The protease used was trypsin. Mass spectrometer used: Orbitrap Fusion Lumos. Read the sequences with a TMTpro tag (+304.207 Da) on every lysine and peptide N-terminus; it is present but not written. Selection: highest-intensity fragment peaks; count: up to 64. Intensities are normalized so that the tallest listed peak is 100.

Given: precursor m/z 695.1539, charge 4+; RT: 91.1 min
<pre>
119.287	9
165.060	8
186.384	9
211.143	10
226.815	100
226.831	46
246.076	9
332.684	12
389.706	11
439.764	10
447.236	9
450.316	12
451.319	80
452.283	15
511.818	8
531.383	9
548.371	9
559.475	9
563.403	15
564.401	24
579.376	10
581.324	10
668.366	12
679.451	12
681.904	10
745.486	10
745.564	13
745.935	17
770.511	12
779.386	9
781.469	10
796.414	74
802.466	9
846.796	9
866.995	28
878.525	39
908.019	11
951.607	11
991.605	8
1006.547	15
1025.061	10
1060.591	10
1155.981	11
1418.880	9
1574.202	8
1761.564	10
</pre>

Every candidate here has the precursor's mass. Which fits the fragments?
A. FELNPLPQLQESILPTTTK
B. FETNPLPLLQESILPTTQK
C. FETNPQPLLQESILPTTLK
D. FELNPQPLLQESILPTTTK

B fits best. Series b and y, matched ions: 3 for A, 10 for B, 6 for C and 3 for D.

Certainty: almost certain
Marked peaks: {"y5++": 439.764, "y1+": 451.319, "b1+": 452.283, "y2+": 579.376, "b2+": 581.324, "b4-NH3+": 779.386, "y4+": 781.469, "b4+": 796.414, "y5+": 878.525, "y6+": 991.605, "b6+": 1006.547}